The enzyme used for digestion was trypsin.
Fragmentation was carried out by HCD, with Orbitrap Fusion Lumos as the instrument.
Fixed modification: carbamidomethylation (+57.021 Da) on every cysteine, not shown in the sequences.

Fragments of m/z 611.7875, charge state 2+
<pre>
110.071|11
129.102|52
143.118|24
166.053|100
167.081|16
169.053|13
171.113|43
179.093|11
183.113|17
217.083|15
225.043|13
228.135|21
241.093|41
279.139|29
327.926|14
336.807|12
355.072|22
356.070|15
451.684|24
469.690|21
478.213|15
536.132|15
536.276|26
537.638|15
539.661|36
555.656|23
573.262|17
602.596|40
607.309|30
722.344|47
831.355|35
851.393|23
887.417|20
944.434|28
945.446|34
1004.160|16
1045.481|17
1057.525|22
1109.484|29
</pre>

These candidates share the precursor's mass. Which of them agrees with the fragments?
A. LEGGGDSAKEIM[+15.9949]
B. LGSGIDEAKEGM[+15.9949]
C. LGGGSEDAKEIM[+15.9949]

Best fit: C
The counts of b and y ions that match are 7 for A, 4 for B and 11 for C.

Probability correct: 99%
Fragment matches: y_1 166.053, y_6 722.344, b_2 171.113, y_5 607.309, y_11 1109.484, y_2 279.139, b_10 944.434, y_4 536.276, a_2 143.118, y_7 851.393, b_11 1057.525, b_3 228.135, y_11-CH4SO 1045.481, internal-SE 217.083